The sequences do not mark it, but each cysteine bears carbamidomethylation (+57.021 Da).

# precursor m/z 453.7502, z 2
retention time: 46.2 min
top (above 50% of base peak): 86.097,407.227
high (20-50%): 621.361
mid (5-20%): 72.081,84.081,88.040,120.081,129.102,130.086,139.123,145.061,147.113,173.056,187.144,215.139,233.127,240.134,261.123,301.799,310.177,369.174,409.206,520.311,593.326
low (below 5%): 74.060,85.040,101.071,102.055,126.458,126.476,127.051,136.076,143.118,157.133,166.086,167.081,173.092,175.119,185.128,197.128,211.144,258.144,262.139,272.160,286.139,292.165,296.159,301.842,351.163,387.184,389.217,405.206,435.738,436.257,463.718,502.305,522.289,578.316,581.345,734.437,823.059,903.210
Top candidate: GDLVEVFK
Conf.: 70%
Runners-up: EALAIFDK 5%; none of these 25%
The evidence is split between these peptides.
Fragment ions (first sequence): y1 at 147.11; y4 at 522.29; y5 at 621.36; y6 at 734.44; b2 at 173.06; b3 at 286.14; y1-H2O at 129.10; y1-NH3 at 130.09; a2 at 145.06; a3 at 258.14; imm. V at 72.08; imm. K-NH3 at 84.08; imm. L/I at 86.10; imm. D at 88.04; imm. E at 102.06; imm. F at 120.08

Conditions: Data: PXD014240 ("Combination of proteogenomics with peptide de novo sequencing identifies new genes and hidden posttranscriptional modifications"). The sample material stems from Sordaria macrospora. Protease for the digest: trypsin.